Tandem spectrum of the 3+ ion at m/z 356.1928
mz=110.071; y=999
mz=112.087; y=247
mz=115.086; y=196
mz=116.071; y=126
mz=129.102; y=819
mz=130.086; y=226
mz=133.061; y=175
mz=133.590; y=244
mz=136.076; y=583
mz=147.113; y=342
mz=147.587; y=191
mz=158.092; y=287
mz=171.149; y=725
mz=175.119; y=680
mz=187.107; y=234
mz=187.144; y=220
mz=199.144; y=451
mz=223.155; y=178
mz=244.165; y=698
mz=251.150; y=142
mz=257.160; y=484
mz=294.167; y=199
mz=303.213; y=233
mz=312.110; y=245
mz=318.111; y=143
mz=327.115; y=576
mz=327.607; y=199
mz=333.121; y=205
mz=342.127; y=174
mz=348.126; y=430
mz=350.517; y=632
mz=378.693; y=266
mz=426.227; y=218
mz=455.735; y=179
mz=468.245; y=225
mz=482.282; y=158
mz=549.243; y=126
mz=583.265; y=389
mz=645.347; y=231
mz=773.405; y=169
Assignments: y1 (175.119), y3 (482.282), y4 (645.347), y5 (773.405), y6²⁺ (455.735), b2 (294.167), b2²⁺ (147.587), y1-NH3 (158.092), y5-NH3²⁺ (378.693), parent-NH3³⁺ (350.517), H immonium (110.071), R-NH3 immonium (112.087), Y immonium (136.076)
Putative peptide: RHQYH(cam)IR
How sure: 75%
Next best: none in contention
Measured neutral mass: 1065.557 Da

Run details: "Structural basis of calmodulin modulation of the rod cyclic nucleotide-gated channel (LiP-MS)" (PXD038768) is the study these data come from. The origin of the sample is Bos taurus. Experimental condition: material: rod outer segment membranes. Digestion: trypsin. MS/MS on Orbitrap Exploris 480, fragmentation by HCD.